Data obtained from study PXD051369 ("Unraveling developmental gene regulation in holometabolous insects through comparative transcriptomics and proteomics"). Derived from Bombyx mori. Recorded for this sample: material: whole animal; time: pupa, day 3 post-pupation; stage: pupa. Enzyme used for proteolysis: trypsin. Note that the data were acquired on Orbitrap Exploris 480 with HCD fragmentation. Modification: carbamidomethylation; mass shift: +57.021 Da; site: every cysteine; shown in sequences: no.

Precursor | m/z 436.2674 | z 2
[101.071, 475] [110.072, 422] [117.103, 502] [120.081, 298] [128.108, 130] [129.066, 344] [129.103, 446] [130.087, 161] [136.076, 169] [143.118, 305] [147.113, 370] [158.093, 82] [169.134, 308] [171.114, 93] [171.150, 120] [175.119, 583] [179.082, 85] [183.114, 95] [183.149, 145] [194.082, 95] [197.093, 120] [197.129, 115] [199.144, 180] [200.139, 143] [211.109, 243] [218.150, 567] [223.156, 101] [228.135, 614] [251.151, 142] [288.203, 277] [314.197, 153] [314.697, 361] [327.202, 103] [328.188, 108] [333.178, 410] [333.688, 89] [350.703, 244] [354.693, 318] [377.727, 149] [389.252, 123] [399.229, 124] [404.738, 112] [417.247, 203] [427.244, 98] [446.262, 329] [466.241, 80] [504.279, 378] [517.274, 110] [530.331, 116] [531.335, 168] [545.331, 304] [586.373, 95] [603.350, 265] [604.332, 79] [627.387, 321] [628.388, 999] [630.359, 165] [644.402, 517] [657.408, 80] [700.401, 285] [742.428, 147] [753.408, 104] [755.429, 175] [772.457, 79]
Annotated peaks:
- 147.113: y1+
- 218.150: y2+
- 333.178: y3+
- 446.262: y4+
- 545.331: y5+
- 644.402: y6+
- 772.457: y7+
- 228.135: b2+
- 327.202: b3+
- 129.103: y1-H2O+
- 130.087: y1-NH3+
- 755.429: y7-NH3+
- 377.727: y7-H2O++
- 211.109: b2-NH3+
- 200.139: a2+
- 328.188: internal VID
- 101.071: imm Q
First choice: VQVVIDAK - 99%
Modified residues: none
Chemical formula: C39H70N10O12
Theoretical neutral mass: 870.5175 Da
Error: +3.2 ppm
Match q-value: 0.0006